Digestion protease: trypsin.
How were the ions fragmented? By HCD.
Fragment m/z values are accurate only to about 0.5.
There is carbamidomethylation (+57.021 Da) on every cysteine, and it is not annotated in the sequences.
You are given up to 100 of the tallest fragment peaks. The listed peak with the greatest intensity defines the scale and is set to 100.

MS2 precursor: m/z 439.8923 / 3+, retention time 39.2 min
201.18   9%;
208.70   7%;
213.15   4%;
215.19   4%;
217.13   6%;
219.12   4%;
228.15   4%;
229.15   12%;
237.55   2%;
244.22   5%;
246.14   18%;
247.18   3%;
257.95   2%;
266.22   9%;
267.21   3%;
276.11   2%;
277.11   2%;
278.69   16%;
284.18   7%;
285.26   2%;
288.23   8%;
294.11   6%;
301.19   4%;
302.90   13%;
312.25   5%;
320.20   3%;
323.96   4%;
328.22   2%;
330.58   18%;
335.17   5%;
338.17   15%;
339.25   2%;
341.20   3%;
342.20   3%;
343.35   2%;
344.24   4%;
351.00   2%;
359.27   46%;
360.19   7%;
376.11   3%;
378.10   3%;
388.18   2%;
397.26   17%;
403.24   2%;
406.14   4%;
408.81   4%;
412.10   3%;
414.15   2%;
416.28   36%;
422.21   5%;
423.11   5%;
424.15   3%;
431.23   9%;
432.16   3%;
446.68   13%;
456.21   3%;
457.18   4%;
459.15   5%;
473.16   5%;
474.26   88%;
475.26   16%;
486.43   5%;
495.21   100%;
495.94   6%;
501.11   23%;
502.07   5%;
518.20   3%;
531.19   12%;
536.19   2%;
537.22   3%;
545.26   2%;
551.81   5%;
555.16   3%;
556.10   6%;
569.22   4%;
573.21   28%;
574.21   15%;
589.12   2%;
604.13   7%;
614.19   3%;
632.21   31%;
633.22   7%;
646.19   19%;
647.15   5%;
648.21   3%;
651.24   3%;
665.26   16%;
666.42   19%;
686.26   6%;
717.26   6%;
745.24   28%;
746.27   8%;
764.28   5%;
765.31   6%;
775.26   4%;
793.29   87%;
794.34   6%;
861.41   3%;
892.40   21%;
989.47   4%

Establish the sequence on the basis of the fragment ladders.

The neutral mass calculated from the precursor m/z 439.8923 and charge 3+ is 1316.655 Da.

For the y series, read from the C-terminus and start from water plus a proton (19.018):
y2 246.14: +227.12 = a gap, perhaps A + R, or K/Q + V, or L/I + N
y3 359.27: +113.13 = L/I
y4 474.26: +114.99 = D
y5 573.21: +98.95 = V
Remainder from the last y ion to MH+: 744.45 = a gap (residues unknown)

The b ions, taken from the N-terminus, build up from a proton (1.007):
b2 201.18: +200.17 = a gap, perhaps A + E, or L/I + S, or T + V
b3 338.17: +136.99 = H
b4 501.11: +162.94 = Y
b5 632.21: +131.10 = M
b6 745.24: +113.03 = L/I

Together the steps give [200.17 Da]HYMLVDL[227.12 Da], with each open stretch written as its mass. Each L may be isoleucine.

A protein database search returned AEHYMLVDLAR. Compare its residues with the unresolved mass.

Gap 200.17 -> AE (200.080)
Gap 227.12 -> AR (227.138)
The whole peptide comes to 1316.655 Da, against 1316.655 measured.

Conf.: very high, 99%
What each peak is: 474.26 y4; 359.27 y3; 416.28 y10(3+); 632.21 b5; 573.21 y5; 745.24 b6; 501.11 b4; 246.14 y2; 475.26 y4+i; 338.17 b3; 229.15 y2-17; 201.18 b2; 746.27 b6+i; 360.19 y3+i; 633.22 b5+i; 502.07 b4+i